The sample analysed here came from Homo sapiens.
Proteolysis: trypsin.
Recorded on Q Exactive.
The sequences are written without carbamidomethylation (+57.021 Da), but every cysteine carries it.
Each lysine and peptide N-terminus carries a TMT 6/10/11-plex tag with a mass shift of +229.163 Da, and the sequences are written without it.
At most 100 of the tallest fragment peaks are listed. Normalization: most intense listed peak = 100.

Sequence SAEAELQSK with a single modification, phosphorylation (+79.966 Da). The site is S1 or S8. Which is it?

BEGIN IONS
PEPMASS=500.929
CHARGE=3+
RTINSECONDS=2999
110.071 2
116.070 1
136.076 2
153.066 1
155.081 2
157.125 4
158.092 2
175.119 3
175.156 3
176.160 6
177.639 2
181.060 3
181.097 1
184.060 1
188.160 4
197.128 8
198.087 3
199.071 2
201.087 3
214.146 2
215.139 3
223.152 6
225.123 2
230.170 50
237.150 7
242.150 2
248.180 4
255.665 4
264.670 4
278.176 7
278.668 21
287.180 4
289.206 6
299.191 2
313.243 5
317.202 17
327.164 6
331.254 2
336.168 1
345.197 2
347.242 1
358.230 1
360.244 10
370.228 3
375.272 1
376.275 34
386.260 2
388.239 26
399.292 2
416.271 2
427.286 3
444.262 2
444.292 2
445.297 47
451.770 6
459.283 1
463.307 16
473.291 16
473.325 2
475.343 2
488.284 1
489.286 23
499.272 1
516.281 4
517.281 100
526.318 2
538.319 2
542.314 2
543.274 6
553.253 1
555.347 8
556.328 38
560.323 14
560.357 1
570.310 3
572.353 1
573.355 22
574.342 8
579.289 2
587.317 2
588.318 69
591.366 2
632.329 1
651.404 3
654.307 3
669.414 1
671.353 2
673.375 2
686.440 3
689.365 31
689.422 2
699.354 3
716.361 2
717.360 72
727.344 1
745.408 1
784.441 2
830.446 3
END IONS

Agreement with b2 at 388.239, b4 at 588.318 and b5 at 717.360 is found for S8 but not for S1. S8 bears the modification, and the peptide is SAEAELQS[Phospho]K.

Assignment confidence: 99%
Matched peaks: 201.087: int(AE) | 223.152: y2-H3PO4++ | 230.170: whole tag | 242.150: int(LQ) | 287.180: y3-H3PO4++ | 289.206: a1 | 317.202: b1 | 327.164: y3-H2O++ | 336.168: y3++ | 360.244: a2 | 370.228: b2-H2O | 376.275: y1 | 388.239: b2 | 445.297: y2-H3PO4 | 489.286: a3 | 499.272: b3-H2O | 517.281: b3 | 543.274: y2 | 560.323: a4 | 570.310: b4-H2O | 573.355: y3-H3PO4 | 588.318: b4 | 654.307: y3-NH3 | 686.440: y4-H3PO4 | 689.365: a5 | 699.354: b5-H2O | 717.360: b5 | 830.446: b6